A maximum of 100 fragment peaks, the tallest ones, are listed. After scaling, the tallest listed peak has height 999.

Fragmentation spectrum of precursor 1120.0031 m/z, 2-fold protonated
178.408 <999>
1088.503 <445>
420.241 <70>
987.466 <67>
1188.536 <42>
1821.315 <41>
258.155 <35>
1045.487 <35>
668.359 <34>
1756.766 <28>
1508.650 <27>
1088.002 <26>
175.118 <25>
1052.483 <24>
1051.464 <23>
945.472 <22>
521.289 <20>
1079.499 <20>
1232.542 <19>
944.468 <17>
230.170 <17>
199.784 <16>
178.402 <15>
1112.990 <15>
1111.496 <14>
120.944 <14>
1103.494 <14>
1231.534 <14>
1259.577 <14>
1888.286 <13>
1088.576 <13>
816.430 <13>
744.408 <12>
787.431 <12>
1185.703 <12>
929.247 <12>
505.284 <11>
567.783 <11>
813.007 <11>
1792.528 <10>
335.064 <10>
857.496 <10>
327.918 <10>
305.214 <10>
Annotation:
b1: 420.24
y8-CH4SO: 987.47
b7: 1188.54
y2-CH4SO: 258.16
b3: 668.36
prec-CH4SO^2: 1088.00
y1: 175.12
y8: 1051.46
b2: 521.29
y10-CH4SO M+1: 1232.54
b5: 944.47
prec-NH3^2: 1111.50
y10-CH4SO: 1231.53
b8: 1259.58
tag ion: 305.21
First choice: [+304.2071]-DTFFEEDAC[+57.0215]QLQEM[+15.9949]R (highly likely, 90%)
Mods: a TMTpro tag on the N-terminus, carbamidomethylation on C9 and oxidation on M14; Formula: C88[13C]7H144N22[15N]2O34S2; Monoisotopic mass: 2237.9894 Da; Bonds covered: 7 of 14; Organism: Homo sapiens; Measured neutral mass: 2237.992 Da; Residues whose order the peaks leave open: F4-E5, E6-D7, C9-M14

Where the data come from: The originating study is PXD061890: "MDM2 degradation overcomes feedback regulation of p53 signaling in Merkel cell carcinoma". Taxonomy: Homo sapiens. Digestion was done with trypsin. Tandem mass spectra were obtained on Orbitrap Fusion Lumos by means of HCD fragmentation.